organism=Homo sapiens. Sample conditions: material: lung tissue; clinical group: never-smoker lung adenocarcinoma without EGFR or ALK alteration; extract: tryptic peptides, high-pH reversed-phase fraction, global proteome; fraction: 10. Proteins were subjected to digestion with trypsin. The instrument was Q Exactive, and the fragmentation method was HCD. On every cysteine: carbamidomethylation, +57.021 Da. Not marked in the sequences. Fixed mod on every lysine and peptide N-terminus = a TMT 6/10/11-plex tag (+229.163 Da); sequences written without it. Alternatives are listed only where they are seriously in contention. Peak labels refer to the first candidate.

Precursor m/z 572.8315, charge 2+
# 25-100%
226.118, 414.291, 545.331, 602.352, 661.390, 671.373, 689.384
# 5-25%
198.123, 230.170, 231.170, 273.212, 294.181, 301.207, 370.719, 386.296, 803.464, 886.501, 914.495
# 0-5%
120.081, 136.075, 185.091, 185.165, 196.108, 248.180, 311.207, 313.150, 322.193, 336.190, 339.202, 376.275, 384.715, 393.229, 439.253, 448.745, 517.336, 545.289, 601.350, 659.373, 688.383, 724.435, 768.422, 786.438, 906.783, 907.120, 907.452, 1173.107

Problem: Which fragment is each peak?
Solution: 231.170 -> y2 +LV, 301.207 -> b1 +A, 414.291 -> b2 +L, 545.331 -> b3 +M, 602.352 -> b4 +G, 689.384 -> b5 +S, 786.438 -> b6 +P, 914.495 -> b7 +Q, 439.253 -> y4-NH3, 671.373 -> b5-H2O, 768.422 -> b6-H2O, 273.212 -> a1, 386.296 -> a2, 517.336 -> a3, 661.390 -> a5, 886.501 -> a7, 185.091 -> int. SP, 198.123 -> int. PQ-CO, 226.118 -> int. PQ, 313.150 -> int. SPQ, 339.202 -> int. PQL, 230.170 -> tag ion

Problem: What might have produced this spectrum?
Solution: ALMGSPQLV
Confidence in the match: 99%